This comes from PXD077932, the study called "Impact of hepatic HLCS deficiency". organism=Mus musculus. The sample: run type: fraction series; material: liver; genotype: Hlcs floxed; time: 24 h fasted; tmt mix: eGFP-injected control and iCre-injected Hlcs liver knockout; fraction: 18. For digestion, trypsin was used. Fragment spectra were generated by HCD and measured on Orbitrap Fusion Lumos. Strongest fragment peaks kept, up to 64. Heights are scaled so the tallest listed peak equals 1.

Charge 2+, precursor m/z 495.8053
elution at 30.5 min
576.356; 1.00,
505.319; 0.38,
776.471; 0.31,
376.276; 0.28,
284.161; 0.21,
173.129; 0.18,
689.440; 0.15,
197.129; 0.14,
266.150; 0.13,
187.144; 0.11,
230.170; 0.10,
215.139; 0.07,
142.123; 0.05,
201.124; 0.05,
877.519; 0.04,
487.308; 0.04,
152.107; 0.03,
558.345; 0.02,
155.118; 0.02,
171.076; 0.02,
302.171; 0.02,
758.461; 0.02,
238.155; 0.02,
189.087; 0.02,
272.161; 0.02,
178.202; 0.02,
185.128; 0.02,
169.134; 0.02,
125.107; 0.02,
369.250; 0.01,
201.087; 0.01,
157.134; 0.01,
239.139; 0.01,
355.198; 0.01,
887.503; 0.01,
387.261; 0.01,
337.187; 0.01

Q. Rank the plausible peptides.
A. LTSIAEK(+229.16)
Confidence: high, 98%
Next best: none

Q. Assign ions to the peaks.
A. 376.276 y1 | 505.319 y2 | 576.356 y3 | 689.440 y4 | 776.471 y5 | 877.519 y6 | 215.139 b2 | 302.171 b3 | 487.308 y2-H2O | 558.345 y3-H2O | 758.461 y5-H2O | 197.129 b2-H2O | 284.161 b3-H2O | 187.144 a2 | 157.134 internal IA-CO | 171.076 internal TS-H2O | 173.129 internal SI-CO | 185.128 internal IA | 189.087 internal TS | 201.087 internal AE | 201.124 internal SI | 272.161 internal SIA | 230.170 intact tag

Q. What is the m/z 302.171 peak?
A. m/z 302.171 is b3: the first 3 residues (LTS), charge 1+.